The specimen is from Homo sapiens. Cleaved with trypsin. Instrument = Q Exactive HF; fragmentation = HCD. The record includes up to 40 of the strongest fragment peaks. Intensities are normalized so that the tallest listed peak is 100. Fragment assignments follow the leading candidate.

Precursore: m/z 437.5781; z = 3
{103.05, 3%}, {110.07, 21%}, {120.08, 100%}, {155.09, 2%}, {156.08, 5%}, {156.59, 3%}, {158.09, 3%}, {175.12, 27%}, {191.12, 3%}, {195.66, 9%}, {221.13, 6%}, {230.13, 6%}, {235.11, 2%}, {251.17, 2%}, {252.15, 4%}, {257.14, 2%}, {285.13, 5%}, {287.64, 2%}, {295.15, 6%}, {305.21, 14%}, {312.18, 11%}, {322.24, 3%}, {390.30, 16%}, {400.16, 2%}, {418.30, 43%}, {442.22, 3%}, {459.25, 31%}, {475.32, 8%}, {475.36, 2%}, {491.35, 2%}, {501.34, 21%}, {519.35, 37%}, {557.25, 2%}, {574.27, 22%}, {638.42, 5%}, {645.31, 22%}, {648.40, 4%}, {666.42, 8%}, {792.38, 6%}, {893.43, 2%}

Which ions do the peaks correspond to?
175.12 y1 +R | 312.18 y2 +H | 156.59 y2++ | 459.25 y3 +F | 230.13 y3++ | 574.27 y4 +D | 287.64 y4++ | 645.31 y5 +A | 792.38 y6 +F | 893.43 y7 +T | 418.30 b1 +[TMTpro]-I | 519.35 b2 +T | 666.42 b3 +F | 158.09 y1-NH3 | 295.15 y2-NH3 | 442.22 y3-NH3 | 557.25 y4-NH3 | 501.34 b2-H2O | 648.40 b3-H2O | 390.30 a1 | 491.35 a2 | 638.42 a3 | 257.14 internal-FH-CO | 285.13 internal-FH | 400.16 internal-DFH | 110.07 H immonium | 120.08 F immonium | 305.21 cleaved tag

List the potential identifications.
{"[TMTpro]-ITFADFHR": "confident"}

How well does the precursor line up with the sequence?
Error +1.6 ppm vs. calculated m/z 437.5774.

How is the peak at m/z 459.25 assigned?
For m/z 459.25, the assignment is y3: the last 3 residues (FHR), charge 1+.

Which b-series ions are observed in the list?
b1, b2 and b3.

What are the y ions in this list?
y1, y2, y3, y4, y5, y6 and y7.